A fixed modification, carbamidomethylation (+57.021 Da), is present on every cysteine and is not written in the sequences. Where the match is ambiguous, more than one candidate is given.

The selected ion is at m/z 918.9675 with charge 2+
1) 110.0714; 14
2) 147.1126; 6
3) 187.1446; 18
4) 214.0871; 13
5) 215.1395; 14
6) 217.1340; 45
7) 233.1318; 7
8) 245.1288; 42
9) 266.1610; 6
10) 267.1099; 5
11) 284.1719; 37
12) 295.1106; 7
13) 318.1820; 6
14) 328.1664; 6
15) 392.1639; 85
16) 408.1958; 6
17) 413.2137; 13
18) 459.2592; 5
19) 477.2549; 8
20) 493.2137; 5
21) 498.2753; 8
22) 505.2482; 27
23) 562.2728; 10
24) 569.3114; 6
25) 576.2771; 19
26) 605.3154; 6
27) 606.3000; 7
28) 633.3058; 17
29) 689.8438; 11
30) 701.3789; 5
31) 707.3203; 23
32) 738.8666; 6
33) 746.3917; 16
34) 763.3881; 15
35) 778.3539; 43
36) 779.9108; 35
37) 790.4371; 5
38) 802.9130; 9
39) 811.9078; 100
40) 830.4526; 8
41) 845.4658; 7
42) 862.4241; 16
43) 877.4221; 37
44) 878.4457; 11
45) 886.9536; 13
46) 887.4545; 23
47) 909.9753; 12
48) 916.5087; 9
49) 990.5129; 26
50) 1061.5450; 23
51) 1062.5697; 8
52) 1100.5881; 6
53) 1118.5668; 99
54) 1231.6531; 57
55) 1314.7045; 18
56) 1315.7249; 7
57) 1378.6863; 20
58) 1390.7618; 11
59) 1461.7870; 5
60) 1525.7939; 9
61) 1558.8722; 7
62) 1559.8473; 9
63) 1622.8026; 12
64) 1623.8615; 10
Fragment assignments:
ion	m/z
y1 +K	147.11
y2 +H	284.17
y3 +E	413.21
y4 +Y	576.28
y5 +M	707.32
y6 +A	778.35
y7 +V	877.42
y8 +L	990.51
y9 +A	1061.55
y10 +G	1118.57
y11 +L	1231.65
y12 +M(ox)	1378.69
y12^2+	689.84
y13^2+ +F	763.39
y14 +P	1622.80
y14^2+	811.91
y15^2+ +T	862.42
b2 +LT	215.14
b4 +PF	459.26
b5 +M(ox)	606.30
y2-18	266.16
y14-64^2+	779.91
y14-18^2+	802.91
b6-18	701.38
a2	187.14
precursor-18^2+	909.98
int(PF-28)	217.13
int(PF)	245.13
int(EH)	267.11
int(FM(ox))	295.11
int(PFM(ox))	392.16
int(FM(ox)L)	408.20
int(TPFM(ox))	493.21
int(PFM(ox)L)	505.25
int(PFM(ox)LG)	562.27
int(PFM(ox)LGA)	633.31
H immonium	110.07
Best hit: LTPFM(ox)LGALVAMYEHK
Estimated confidence: secure
Theoretical neutral mass: 1835.9314 Da; Precursor mass error: -6.0 ppm; Bonds covered: 15 of 15; From protein: Glucose-6-phosphate isomerase (GPI, P06744); Protein's organism: Homo sapiens

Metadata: The sample was sourced from Homo sapiens. Peptides were generated by digestion with trypsin. The technique used to fragment the peptides was HCD.